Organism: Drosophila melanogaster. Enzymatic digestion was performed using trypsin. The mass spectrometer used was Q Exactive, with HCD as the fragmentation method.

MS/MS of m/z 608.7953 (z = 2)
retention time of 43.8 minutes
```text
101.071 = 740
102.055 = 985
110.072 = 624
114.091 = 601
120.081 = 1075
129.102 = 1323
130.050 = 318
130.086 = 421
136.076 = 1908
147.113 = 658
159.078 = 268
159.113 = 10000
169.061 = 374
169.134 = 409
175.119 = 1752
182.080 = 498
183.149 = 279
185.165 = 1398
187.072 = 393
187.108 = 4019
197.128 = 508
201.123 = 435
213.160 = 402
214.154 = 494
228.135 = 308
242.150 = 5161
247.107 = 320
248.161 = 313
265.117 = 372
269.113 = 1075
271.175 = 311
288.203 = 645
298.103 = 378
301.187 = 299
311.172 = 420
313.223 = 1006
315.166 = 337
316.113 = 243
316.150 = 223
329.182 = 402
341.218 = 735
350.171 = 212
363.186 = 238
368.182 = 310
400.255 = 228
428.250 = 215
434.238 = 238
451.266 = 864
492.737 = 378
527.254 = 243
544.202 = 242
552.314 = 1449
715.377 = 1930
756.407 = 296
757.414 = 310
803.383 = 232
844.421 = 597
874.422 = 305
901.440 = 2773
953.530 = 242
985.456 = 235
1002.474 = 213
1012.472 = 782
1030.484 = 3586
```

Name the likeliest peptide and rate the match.
SVEGEYTYLR
ID confidence: 99%

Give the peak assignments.
  175.119 y1 +R
  288.203 y2 +L
  451.266 y3 +Y
  552.314 y4 +T
  715.377 y5 +Y
  844.421 y6 +E
  901.440 y7 +G
  1030.484 y8 +E
  187.108 b2 +SV
  316.150 b3 +E
  271.175 y2-NH3
  434.238 y3-NH3
  1012.472 y8-H2O
  159.113 a2
  159.078 int. EG-CO
  169.061 int. EG-H2O
  187.072 int. EG
  247.107 int. YT-H2O
  265.117 int. YT
  298.103 int. EGE-H2O
  316.113 int. EGE
  102.055 E immonium
  136.076 Y immonium